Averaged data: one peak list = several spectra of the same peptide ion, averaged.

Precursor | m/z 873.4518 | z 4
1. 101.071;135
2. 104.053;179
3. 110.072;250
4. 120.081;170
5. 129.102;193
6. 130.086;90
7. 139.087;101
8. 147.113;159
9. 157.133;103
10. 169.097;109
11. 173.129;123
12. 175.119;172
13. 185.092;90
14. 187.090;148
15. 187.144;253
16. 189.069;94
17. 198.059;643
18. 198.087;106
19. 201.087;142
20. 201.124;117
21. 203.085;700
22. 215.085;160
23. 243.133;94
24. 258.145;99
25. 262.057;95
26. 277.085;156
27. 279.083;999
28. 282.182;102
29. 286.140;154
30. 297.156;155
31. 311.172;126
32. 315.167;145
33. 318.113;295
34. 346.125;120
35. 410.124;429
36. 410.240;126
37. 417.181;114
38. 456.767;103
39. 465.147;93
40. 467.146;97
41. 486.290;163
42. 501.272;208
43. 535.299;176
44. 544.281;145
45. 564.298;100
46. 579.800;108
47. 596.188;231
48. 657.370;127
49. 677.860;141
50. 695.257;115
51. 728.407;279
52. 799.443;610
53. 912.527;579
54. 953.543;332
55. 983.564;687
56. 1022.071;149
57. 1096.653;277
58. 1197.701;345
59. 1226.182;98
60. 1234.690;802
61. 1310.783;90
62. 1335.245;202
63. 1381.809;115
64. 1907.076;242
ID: MM[Oxidation]MGEVQSLPSAGLHPALQDALTLALAARPQEK (0.65); or M[Oxidation]MMGEVQSLPSAGLHPALQDALTLALAARPQEK (0.30)
Source protein: N-acetylneuraminate anomerase NanQ (nanQ, P45424)
Protein positions: 1-33
Peak identities for the first candidate: 101.071 immonium Q | 104.053 immonium M | 110.072 immonium H | 129.102 y1-H2O+ | 130.086 y1-NH3+ | 147.113 y1+ | 169.097 internal PA | 173.129 internal SL-CO | 185.092 internal PS | 189.069 internal MG | 201.124 internal SL | 215.085 b2-CH4SO+ | 258.145 y2-H2O+ | 279.083 b2+ | 282.182 internal PAL | 286.140 internal GEV | 297.156 internal VQS-H2O | 315.167 internal VQS | 318.113 internal MGE | 346.125 b3-CH4SO+ | 410.124 b3+ | 410.240 internal PALQ | 417.181 internal MGEV | 456.767 y8++ | 465.147 internal M[Oxidation]MGE | 467.146 b4+ | 501.272 y4+ | 596.188 b5+ | 657.370 y5+ | 695.257 b6+ | 728.407 y6+ | 799.443 y7+ | 912.527 y8+ | 953.543 y18++ | 983.564 y9+ | 1022.071 y19++ | 1096.653 y10+ | 1197.701 y11+ | 1226.182 y24-NH3++ | 1234.690 y24++ | 1310.783 y12+ | 1381.809 y13+

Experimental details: Sampled organism(s): Escherichia coli. Fragmentation used: HCD.